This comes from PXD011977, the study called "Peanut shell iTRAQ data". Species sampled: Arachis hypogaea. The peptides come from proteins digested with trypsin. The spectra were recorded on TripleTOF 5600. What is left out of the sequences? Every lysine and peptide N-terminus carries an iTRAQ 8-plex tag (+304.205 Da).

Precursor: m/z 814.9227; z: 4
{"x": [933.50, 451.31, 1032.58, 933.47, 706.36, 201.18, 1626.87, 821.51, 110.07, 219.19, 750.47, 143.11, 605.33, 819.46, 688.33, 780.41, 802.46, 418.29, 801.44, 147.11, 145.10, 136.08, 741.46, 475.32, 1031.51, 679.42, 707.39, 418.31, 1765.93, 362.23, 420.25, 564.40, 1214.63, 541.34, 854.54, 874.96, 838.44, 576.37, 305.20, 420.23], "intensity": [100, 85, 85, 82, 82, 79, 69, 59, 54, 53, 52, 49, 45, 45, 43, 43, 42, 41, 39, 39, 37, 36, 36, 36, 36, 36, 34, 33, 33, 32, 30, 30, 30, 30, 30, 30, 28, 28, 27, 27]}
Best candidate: VHTVLISTQHDETVTNDQIAADLK (very likely)
Elemental formula: C127[13C]14H234N38[15N]2O47 | Explained intensity: 30% | Source protein: S-adenosylmethionine synthase (Ahy_B06g080772, A0A444YIX8) | Protein positions: 190-213 | Precursor neutral mass: 3255.662 Da | Residues the ladder does not order: V1-H2, T3-V4, I6-T13, V14-I19
Peak identities: 451.31 (y1); 564.40 (y2); 679.42 (y3); 750.47 (y4); 821.51 (y5); 541.34 (b2); 741.46 (b4); 854.54 (b5); 1765.93 (b13); 362.23 (b4-H2O²⁺); 475.32 (b6-H2O²⁺); 874.96 (b13-NH3²⁺); 110.07 (imm H)